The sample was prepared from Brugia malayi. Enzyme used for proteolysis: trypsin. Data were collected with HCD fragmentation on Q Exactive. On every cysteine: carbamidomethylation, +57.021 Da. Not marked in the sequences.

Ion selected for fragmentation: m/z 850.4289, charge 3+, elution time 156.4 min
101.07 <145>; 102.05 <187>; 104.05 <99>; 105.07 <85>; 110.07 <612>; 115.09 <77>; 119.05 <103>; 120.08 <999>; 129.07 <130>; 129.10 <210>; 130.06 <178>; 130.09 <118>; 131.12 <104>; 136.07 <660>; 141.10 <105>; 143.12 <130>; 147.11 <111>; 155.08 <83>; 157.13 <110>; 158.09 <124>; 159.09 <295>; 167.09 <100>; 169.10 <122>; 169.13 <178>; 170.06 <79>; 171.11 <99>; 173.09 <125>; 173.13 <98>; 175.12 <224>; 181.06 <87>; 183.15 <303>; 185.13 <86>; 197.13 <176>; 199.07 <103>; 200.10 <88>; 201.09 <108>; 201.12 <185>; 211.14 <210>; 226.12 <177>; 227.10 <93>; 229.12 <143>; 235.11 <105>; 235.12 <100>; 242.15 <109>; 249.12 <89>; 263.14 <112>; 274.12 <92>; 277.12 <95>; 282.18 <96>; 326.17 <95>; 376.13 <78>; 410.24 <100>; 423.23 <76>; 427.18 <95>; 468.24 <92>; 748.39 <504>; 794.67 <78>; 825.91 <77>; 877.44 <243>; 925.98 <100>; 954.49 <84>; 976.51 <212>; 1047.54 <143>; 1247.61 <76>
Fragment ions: y1 (175.12), y3 (423.23), y6 (748.39), y7 (877.44), y8 (976.51), y9 (1047.54), y11 (1247.61), b3 (376.13), y1-NH3 (158.09), internal AAV (242.15), internal PIA (282.18), internal VEP (326.17), internal QPIA (410.24), Imm-Q (101.07), Imm-E (102.05), Imm-F (120.08), Imm-Y (136.07)
Assignment: SCQPIAQILGYAEAAVEPVEFTR (confidence 0.90)
Elemental formula: C113H177N29O36S | Calculated mass: 2548.2632 Da | Share of listed intensity explained: 40% | Bond coverage: 8 of 22 | Source protein: Acetyl-CoA acyltransferases family protein (Bm13843, A0A0R3RE11) | Protein's organism: Brugia malayi | Observed mass: 2548.265 Da | Stretches of unproven order: S1-Q3, P4-A12, E13-A14, P18-E20, F21-T22